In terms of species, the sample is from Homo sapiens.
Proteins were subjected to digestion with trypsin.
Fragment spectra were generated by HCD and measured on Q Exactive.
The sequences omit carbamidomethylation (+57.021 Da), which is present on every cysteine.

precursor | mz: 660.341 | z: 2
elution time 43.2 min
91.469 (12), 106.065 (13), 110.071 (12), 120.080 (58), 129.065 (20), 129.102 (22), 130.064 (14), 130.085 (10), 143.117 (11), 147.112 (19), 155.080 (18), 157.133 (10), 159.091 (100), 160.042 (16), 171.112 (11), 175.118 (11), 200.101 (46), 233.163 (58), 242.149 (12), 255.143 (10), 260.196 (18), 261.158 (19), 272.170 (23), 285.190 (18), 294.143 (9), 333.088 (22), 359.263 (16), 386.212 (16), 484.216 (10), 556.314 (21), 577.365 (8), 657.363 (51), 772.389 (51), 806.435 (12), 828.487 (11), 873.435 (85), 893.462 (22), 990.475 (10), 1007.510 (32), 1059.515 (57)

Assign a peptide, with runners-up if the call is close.
- LFWTDTGINPR: 0.99

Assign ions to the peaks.
ion	m/z
immonium F	120.08
int GI-CO	143.12
immonium W	159.09
int GI	171.11
y1	175.12
a2	233.16
y2-NH3	255.14
b2	261.16
y2	272.17
y3	386.21
y5	556.31
y6	657.36
y7	772.39
y8	873.44
y9	1059.52

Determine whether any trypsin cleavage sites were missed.
Missed cleavages: none.